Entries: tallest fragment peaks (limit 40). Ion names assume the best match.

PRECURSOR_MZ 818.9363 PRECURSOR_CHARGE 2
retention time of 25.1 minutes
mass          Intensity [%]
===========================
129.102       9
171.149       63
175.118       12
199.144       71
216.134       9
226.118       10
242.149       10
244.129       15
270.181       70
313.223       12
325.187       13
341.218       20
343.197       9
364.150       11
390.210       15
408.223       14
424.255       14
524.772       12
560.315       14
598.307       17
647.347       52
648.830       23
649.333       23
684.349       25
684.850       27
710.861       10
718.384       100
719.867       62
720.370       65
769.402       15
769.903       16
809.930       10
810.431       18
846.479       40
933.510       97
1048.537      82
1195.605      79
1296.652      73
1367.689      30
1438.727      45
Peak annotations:
  175.118 y1 +R
  390.210 y3 +QS
  560.315 y5 +AV
  647.347 y6 +S
  718.384 y7 +A
  846.479 y8 +K
  933.510 y9 +S
  1048.537 y10 +D
  524.772 y10 2+
  1195.605 y11 +F
  598.307 y11 2+
  1296.652 y12 +T
  648.830 y12 2+
  1367.689 y13 +A
  684.349 y13 2+
  1438.727 y14 +A
  719.867 y14 2+
  769.402 y15 2+ +V
  199.144 b2 +VV
  270.181 b3 +A
  341.218 b4 +A
  710.861 y14-H2O 2+
  424.255 b5-H2O
  171.149 a2
  313.223 a4
  809.930 prec-H2O 2+
  216.134 int(SK)
  226.118 int(AAT-H2O)
  242.149 int(VAA)
  244.129 int(AAT)
  343.197 int(VAAT)
  364.150 int(TFD)
  649.333 y12 2+ M+1
  684.850 y13 2+ M+1
  720.370 y14 2+ M+1
  769.903 y15 2+ M+1
  810.431 prec-H2O 2+ M+1
Top candidate: VVAATFDSKASAVQSR
P(correct): 99%
Mods: none; Elemental formula: C70H117N21O24; Precursor mass error: +0.0 ppm; Explained intensity: 97%; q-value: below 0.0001; Precursor neutral mass: 1635.858 Da; Order not shown by the fragments: A12-V13, Q14-S15

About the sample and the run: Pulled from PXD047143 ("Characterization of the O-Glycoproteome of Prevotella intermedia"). The biological source of the sample is Prevotella intermedia ATCC 25611 = DSM 20706. Sample conditions: strain: ATCC 25611. Peptides were produced with trypsin as the protease. The instrument used was Orbitrap Fusion Lumos.